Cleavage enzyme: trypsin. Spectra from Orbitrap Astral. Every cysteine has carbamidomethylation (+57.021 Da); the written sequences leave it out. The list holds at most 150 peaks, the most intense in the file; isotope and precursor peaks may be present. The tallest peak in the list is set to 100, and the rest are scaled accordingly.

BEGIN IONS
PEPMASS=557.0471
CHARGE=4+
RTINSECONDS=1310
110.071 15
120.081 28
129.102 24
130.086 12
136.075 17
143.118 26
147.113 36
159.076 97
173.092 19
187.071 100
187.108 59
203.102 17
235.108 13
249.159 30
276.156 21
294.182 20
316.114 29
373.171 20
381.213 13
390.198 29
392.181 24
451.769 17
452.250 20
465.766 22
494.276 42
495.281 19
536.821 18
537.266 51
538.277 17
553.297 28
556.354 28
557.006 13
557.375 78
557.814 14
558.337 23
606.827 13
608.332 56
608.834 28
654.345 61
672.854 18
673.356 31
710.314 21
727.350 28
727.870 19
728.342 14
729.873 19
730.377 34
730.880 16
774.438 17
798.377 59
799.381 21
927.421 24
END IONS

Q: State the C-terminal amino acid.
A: K, that is, lysine.

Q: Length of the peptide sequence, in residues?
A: The peptide has 22 residues.

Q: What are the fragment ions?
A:
110.071  imm H
120.081  imm F
129.102  y1-H2O
130.086  y1-NH3
143.118  a2
147.113  y1
294.182  y2
381.213  y3
452.250  y4
465.766  b10++
494.276  b11++
553.297  y5
608.332  b13++
608.834  b13++ 13C
654.345  y6
672.854  b14++
729.873  b15++
774.438  b8

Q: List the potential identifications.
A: VAGGRPVHGVGIDENITTASFK, probability 0.99

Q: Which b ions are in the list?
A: b8, b10, b11, b13, b14 and b15.